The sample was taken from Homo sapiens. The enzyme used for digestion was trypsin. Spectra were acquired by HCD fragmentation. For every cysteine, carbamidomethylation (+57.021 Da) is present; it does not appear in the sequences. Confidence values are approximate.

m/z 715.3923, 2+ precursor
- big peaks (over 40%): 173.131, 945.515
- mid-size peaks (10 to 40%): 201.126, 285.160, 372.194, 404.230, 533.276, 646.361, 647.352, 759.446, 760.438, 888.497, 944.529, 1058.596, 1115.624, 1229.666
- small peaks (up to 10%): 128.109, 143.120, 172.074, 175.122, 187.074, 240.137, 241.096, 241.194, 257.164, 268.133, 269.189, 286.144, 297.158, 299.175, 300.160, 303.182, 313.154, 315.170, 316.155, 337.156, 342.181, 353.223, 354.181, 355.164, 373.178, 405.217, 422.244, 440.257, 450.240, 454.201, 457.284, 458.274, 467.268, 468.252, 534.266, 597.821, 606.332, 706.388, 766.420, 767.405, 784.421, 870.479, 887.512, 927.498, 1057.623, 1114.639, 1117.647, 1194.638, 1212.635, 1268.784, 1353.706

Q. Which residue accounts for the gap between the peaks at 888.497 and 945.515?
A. The residue matching the gap of 57.018 is glycine (G), residue mass 57.021.

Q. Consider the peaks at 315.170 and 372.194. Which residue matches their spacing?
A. Taking the difference yields 57.024, in agreement with glycine (G), residue mass 57.021.

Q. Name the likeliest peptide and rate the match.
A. SINGLGQ[Deamidated]ILETQR
Confidence in the match: almost certain
Also possible: none

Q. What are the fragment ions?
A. 172.074 is internal NG, 173.131 is a2, 175.122 is y1, 187.074 is internal GQ[Deamidated], 201.126 is b2, 285.160 is internal ING, 297.158 is b3-18, 300.160 is internal LGQ[Deamidated], 303.182 is y2, 315.170 is b3, 342.181 is internal NGLG, 354.181 is b4-18, 355.164 is b4-17, 372.194 is b4, 404.230 is y3, 467.268 is b5-18, 468.252 is b5-17, 533.276 is y4, 606.332 is y11-18^2, 646.361 is y5, 706.388 is p-18^2, 759.446 is y6, 766.420 is b8-18, 767.405 is b8-17, 870.479 is y7-18, 888.497 is y7, 927.498 is y8-18, 945.515 is y8, 1058.596 is y9, 1115.624 is y10, 1212.635 is y11-17, 1229.666 is y11

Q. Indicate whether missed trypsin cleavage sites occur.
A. None.